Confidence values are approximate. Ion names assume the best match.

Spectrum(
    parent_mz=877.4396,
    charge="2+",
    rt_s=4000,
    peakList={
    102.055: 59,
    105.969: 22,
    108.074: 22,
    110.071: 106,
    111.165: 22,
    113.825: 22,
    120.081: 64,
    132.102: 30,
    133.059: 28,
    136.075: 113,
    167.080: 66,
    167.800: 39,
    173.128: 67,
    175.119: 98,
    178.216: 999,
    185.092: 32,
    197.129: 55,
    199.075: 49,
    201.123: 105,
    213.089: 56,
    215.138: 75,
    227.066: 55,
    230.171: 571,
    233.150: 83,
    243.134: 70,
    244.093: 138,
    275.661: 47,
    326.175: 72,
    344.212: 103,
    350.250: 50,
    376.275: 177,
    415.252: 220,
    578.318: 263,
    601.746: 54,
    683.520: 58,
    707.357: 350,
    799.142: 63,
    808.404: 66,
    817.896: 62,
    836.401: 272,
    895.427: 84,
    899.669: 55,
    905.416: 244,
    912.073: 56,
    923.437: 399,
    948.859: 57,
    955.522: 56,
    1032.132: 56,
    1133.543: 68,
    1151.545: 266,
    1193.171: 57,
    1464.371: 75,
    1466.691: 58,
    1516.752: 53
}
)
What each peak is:
immonium E	102.055
y1	132.102
immonium Y	136.075
y2-H2O	215.138
whole tag	230.171
y2	233.150
b1	344.212
b2	415.252
b3	578.318
b4	707.357
a5	808.404
b5	836.401
b6-H2O	905.416
b6	923.437
b8-H2O	1133.543
b8	1151.545
Best hit: (tmt)-NAYEESLDQLETL, probability 99%
PTMs: a TMT 6/10/11-plex tag on the N-terminus; Calculated mass: 1752.8621 Da; Mass error: +1.5 ppm; Explained intensity: 49%; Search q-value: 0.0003; Measured neutral mass: 1752.865 Da; Residues whose order the peaks leave open: L7-D8, Q9-E11

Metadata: Species sampled: Mus musculus. Experimental condition: run type: fraction series; material: tibialis anterior muscle. The protease here was trypsin. Fragmentation: HCD; instrument: LTQ Orbitrap Elite.